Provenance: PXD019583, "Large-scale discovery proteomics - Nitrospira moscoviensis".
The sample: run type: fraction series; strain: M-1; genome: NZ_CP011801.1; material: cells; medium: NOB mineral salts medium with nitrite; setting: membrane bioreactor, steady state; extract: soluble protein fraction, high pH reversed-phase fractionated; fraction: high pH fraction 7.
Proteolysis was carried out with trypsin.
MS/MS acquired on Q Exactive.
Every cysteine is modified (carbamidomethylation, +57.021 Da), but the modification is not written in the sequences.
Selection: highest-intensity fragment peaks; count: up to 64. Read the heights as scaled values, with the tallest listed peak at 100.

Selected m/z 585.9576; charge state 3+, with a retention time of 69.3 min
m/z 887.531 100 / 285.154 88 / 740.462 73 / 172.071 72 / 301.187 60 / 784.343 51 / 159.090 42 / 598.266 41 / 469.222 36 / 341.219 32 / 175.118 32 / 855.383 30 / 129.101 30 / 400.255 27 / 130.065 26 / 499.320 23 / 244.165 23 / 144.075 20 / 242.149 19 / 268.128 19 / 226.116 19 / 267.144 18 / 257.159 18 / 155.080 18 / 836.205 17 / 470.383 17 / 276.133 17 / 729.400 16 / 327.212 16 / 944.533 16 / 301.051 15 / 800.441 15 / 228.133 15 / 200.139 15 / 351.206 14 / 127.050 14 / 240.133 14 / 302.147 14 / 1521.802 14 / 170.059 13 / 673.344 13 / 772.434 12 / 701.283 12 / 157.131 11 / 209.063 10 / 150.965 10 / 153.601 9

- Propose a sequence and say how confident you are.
  LGRPGTFATAWEYMR - firm, 99%

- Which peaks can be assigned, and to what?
  imm(W) 159.090; y1 175.118; b3 327.212; y3 469.222; y4 598.266; b7 729.400; y5 784.343; b8 800.441; y6 855.383
Looks chimeric with: NGLFGAIVVGPK, 2+, precursor 586.34. Ions: b2 172.071; y2 244.165; b3 285.154; y3 301.187; y4 400.255; y5 499.320; y8 740.462; b8 772.434; y9 887.531